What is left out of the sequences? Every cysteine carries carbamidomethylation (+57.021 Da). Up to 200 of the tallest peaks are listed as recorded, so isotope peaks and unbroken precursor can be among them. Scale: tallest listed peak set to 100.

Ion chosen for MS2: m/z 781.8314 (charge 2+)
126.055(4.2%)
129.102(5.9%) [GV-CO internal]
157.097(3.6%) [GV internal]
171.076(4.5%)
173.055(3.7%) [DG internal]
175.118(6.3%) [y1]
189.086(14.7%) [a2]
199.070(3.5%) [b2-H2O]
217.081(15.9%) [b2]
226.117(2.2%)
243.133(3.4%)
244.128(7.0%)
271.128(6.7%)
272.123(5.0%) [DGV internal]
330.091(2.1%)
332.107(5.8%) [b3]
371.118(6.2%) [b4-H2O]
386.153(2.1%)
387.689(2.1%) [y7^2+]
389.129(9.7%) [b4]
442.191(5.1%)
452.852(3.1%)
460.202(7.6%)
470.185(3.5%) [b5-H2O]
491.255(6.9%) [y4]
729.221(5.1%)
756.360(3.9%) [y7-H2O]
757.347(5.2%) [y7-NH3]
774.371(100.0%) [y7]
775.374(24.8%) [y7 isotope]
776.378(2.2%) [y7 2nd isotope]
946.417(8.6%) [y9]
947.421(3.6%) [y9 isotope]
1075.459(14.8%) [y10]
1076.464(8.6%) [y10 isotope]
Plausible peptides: {"SEDGVEGDPGETQSR": "confident"}
Modifications: none
Molecular formula: C60H95N19O30
Matched intensity: 83%
Cleavages seen: 8 of 14
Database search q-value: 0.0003
Protein: AHNAK nucleoprotein (AHNAK, A0A3Q2HJF2)
Position in protein: 136-150
Protein's organism: Equus caballus
Measured neutral mass: 1561.648 Da
Order taken from the database: S1-E2, G7-D8, P9-E11, T12-S14

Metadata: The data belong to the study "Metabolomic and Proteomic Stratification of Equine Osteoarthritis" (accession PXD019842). Sample organism: Equus caballus. Experimental condition: material: synovial fluid; extract: ProteoMiner depleted. The protease used was trypsin. Measured on Q Exactive.